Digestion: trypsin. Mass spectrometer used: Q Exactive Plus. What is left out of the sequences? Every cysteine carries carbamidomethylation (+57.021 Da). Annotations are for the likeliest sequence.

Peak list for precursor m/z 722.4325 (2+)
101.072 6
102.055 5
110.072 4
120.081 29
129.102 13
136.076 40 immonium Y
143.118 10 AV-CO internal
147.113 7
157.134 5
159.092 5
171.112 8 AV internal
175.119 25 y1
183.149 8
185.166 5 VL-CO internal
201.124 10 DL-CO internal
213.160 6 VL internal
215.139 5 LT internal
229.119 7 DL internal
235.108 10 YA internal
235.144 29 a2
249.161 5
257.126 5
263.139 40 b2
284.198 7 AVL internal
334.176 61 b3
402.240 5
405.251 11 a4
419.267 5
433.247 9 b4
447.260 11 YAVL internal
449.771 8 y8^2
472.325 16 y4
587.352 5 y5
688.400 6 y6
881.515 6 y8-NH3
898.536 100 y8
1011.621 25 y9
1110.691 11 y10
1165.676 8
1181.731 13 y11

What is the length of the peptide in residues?
Residue count: 13.

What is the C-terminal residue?
Arginine, written R.

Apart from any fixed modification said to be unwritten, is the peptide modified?
No, none to report.

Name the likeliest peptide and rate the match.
{"VYAVLPLTDLAIR": "firm"}

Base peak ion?
That peak, m/z 898.536, is y8: the last 8 residues (PLTDLAIR), charge 1+.

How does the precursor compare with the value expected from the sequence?
m/z (calc) = 722.4321; error = +0.5 ppm.

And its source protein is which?
COP9 SigNalosome subunit 3 (CSN3, B5Y3C0), residues 452 to 464.

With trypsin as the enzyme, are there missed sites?
Missed cleavages: none.